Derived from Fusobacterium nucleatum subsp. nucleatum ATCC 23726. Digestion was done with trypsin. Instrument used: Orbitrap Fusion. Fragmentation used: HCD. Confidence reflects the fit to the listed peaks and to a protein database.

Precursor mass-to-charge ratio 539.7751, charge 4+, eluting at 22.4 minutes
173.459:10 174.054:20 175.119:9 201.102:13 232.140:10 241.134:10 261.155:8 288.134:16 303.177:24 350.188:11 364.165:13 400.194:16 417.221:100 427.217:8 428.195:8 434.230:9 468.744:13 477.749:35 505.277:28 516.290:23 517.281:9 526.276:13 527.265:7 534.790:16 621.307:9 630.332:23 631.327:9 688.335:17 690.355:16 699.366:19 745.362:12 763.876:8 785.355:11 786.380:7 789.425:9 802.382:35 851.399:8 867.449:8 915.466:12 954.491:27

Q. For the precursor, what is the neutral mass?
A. Computed: 2155.071 Da. Method: (m/z − 1.00728) × 4.

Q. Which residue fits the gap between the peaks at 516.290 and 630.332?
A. Observed difference: 114.042. Matching residue: asparagine (N). Residue mass: 114.043.

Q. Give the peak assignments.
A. 175.119 = y1 | 232.140 = y2 | 303.177 = y3 | 417.221 = y4 | 516.290 = y5 | 630.332 = y6 | 745.362 = y7 | 802.382 = y8 | 915.466 = y9 | 851.399 = y16 2+ | 699.366 = b6 | 350.188 = b6 2+ | 867.449 = b8 | 434.230 = b8 2+ | 954.491 = b9 | 477.749 = b9 2+ | 526.276 = b10 2+ | 621.307 = b11 2+ | 763.876 = b14 2+ | 400.194 = y4-NH3 | 785.355 = y8-NH3 | 468.744 = b9-H2O 2+ | 288.134 = internal-PW(kyn)

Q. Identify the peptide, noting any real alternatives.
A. TPKKEDPASPW(kyn)LGDNVNAGR - good